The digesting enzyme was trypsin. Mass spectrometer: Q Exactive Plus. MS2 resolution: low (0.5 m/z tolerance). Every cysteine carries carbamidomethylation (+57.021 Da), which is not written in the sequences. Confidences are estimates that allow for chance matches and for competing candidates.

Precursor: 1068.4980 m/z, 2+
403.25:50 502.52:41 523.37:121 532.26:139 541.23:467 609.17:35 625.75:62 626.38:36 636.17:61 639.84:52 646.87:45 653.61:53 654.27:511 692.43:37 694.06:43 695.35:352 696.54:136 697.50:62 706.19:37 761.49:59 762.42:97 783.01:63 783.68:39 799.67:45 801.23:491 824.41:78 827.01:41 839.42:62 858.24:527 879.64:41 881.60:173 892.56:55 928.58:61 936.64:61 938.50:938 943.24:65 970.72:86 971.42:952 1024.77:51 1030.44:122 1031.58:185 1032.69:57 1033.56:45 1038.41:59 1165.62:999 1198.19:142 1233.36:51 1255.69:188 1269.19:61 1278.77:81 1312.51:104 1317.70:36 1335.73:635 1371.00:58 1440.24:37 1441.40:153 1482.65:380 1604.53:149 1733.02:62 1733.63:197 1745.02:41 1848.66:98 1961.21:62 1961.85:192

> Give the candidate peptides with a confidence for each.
{"[Gln->pyro-Glu]-QDEQGLFGIVQGGEYEDLR": "very high"}

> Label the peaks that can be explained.
* 403.25 = y3
* 523.37 = b5-H2O
* 532.26 = y4
* 541.23 = b5
* 626.38 = a6
* 636.17 = b6-H2O
* 639.84 = y11++
* 654.27 = b6
* 695.35 = y5
* 696.54 = y5 iso1
* 801.23 = b7
* 824.41 = y6
* 827.01 = y15++
* 858.24 = b8
* 881.60 = y7
* 938.50 = y8
* 971.42 = b9
* 1165.62 = y10
* 1255.69 = b12
* 1278.77 = y11
* 1312.51 = b13
* 1317.70 = y12-H2O
* 1335.73 = y12
* 1441.40 = b14
* 1482.65 = y13
* 1604.53 = b15
* 1733.63 = b16
* 1848.66 = b17
* 1961.85 = b18

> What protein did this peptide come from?
Queuine tRNA-ribosyltransferase (tgt, O32053), residues 183 to 201.